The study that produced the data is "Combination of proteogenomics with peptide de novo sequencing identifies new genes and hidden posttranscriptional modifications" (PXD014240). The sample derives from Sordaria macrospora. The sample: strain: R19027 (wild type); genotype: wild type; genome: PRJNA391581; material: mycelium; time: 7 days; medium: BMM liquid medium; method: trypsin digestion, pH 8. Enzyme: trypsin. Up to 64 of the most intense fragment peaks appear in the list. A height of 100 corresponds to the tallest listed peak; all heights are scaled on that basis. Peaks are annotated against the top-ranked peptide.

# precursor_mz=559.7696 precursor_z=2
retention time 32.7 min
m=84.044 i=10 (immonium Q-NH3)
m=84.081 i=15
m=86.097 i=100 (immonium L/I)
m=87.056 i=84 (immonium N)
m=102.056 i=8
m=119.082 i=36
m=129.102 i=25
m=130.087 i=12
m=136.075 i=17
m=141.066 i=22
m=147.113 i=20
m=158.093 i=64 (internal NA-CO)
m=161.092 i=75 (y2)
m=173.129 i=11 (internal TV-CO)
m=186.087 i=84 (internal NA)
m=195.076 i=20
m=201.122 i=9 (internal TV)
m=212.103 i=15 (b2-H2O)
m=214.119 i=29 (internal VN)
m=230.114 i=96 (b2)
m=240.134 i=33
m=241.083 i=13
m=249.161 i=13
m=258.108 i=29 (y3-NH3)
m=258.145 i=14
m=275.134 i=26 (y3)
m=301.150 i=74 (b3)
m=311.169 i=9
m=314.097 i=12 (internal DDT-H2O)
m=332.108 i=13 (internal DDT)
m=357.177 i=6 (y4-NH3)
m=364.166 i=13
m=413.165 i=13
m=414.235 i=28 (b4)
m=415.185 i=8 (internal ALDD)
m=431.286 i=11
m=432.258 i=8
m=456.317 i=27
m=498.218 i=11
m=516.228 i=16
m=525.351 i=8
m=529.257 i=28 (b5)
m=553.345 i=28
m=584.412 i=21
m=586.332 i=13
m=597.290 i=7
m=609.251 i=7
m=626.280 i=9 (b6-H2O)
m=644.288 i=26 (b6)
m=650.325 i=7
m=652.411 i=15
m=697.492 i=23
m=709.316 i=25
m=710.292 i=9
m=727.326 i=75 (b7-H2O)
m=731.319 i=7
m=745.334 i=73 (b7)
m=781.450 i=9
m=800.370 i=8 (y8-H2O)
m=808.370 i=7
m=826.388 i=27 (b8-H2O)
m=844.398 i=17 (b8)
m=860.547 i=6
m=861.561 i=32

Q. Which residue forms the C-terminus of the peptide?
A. A, alanine.

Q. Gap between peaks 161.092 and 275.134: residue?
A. Observed difference: 114.042. Matching residue: asparagine (N). Residue mass: 114.043.

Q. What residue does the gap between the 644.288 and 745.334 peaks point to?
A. The spacing of 101.046 matches threonine (T), whose residue mass is 101.048.

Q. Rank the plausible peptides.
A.
- TQALDDTVNAA - almost certain